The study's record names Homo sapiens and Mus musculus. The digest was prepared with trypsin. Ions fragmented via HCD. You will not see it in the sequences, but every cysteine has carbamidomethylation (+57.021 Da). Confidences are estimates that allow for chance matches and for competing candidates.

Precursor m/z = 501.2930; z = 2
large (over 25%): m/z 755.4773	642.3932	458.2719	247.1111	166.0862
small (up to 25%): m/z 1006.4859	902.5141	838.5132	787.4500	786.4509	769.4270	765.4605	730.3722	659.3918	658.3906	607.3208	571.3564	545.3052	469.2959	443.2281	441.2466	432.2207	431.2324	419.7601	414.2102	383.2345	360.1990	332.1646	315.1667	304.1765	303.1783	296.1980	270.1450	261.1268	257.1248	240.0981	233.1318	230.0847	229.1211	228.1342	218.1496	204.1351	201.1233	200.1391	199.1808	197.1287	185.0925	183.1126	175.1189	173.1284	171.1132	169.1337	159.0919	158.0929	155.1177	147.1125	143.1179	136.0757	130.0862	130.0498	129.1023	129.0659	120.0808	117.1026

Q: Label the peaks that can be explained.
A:
  175.1189 y(1)
  458.2719 y(4)
  571.3564 y(5)
  642.3932 y(6)
  755.4773 y(7)
  902.5141 y(8)
  247.1111 b(2)
  360.1990 b(3)
  431.2324 b(4)
  158.0929 y(1)-NH3
  441.2466 y(4)-NH3
  838.5132 y(8)-CH4SO
  183.1126 b(2)-CH4SO
  296.1980 b(3)-CH4SO
  469.2959 precursor-CH4SO 2+
  185.0925 int PS
  233.1318 int M[Oxidation]L-CO
  261.1268 int M[Oxidation]L
  332.1646 int M[Oxidation]LA

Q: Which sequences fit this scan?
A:
* VM[Oxidation]LALPSVR: 0.99

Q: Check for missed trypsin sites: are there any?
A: Zero.

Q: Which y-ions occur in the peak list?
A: y1, y4, y5, y6, y7 and y8.

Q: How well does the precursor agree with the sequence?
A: A theoretical m/z of 501.2942 puts the error at -2.5 ppm.